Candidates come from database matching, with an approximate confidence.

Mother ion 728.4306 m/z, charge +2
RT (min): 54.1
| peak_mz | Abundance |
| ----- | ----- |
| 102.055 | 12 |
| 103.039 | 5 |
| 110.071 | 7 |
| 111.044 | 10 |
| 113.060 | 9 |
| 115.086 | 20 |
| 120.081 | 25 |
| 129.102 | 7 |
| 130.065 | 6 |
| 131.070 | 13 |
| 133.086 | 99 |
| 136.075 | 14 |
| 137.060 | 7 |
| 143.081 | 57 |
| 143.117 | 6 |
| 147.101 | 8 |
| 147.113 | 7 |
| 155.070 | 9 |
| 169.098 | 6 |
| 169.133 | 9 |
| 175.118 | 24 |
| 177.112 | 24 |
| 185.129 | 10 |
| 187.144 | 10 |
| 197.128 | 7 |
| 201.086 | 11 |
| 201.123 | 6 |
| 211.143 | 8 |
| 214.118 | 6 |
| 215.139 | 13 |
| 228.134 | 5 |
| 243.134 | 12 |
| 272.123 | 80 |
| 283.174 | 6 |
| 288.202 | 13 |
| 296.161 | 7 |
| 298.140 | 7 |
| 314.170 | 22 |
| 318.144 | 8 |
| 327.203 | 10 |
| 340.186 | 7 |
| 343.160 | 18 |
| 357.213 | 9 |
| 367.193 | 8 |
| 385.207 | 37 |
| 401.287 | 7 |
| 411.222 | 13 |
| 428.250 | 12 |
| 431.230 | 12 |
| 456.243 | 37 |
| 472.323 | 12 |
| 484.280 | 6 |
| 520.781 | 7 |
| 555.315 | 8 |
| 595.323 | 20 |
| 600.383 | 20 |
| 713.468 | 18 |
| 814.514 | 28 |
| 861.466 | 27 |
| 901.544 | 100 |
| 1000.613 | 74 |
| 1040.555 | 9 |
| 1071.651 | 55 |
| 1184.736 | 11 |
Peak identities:
102.055	imm(E)
115.086	a2
143.081	b2
175.118	y1
185.129	int LA
187.144	int TL-CO
197.128	int TL-H2O
201.086	int AE
215.139	int TL
243.134	int EL
272.123	b3
288.202	y2
296.161	int AEL-H2O
314.170	int AEL
357.213	a4
367.193	b4-H2O
385.207	b4
401.287	y3
428.250	a5
456.243	b5
472.323	y4
555.315	b6
600.383	y5
713.468	y6
814.514	y7
901.544	y8
1000.613	y9
1071.651	y10
1184.736	y11
Proposed sequence: AAELAVSTLQALLR (99%)
Formula: C64H114N18O20; Theoretical neutral mass: 1454.8457 Da; Explained intensity: 62%; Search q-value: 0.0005

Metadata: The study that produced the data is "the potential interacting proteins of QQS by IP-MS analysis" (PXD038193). Sample species: Arabidopsis thaliana. Recorded for this sample: material: anthers; time: flower stage 12-15; genotype: QQS overexpression (35S:QQS-Flag); extract: anti-FLAG immunoprecipitation. The digestion used trypsin. Peptides were fragmented with HCD and the spectra were recorded on LTQ.